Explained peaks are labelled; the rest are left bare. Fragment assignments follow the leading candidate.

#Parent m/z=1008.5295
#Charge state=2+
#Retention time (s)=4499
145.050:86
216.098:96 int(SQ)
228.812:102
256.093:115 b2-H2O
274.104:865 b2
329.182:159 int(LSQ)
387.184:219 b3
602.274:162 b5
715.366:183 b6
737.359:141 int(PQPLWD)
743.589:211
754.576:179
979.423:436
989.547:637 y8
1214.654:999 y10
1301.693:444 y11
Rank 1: [Carbamidomethyl]-SELSQLSPQPLWDIFAK [unlikely] / SE[Carbamidomethyl]LSQLSPQPLWDIFAK [unlikely]
Precursor neutral mass: 2015.044 Da

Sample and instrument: The digesting enzyme was trypsin. Fragmentation: HCD; instrument: Q Exactive HF.